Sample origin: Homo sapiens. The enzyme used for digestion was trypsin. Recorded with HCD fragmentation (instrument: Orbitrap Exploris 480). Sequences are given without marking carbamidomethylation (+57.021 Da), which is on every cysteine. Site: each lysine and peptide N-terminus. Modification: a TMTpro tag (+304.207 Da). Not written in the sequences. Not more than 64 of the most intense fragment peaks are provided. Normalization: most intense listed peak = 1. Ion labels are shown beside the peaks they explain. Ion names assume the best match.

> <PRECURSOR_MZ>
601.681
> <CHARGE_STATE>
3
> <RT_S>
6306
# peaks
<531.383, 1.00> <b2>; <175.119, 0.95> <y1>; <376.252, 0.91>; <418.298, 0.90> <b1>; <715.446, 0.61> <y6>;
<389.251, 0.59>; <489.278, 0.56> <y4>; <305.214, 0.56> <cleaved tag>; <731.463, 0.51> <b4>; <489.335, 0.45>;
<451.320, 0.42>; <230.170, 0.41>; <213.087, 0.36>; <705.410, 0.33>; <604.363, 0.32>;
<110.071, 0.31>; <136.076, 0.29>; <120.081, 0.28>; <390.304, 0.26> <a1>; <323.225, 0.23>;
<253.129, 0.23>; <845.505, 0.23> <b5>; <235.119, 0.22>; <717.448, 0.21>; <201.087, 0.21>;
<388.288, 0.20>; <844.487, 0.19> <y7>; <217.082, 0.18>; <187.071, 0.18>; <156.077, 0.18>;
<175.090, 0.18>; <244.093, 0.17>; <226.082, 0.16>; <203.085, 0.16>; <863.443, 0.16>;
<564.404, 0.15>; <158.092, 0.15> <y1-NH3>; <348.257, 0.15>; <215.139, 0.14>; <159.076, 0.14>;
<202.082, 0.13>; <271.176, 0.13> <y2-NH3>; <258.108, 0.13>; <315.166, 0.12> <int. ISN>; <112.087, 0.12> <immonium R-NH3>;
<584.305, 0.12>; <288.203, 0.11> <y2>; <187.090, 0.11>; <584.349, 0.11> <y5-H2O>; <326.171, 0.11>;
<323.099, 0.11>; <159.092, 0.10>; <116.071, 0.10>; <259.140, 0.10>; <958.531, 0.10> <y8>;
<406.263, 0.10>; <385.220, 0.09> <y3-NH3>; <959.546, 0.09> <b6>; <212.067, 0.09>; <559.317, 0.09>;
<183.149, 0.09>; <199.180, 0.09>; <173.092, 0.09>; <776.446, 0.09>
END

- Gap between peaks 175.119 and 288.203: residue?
  The distance between the peaks is 113.084, which fits the residue mass of leucine or isoleucine (L/I), 113.084.

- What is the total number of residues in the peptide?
  13 amino acid residues.

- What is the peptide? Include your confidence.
  LLAENNEIISNIR, confident

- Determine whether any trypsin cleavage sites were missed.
  No.

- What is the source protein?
  Alpha-mannosidase 2 (MAN2A1, Q16706), residues 61 to 73.

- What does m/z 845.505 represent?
  The m/z 845.505 peak is b5, meaning the first 5 residues (LLAEN), charge 1+.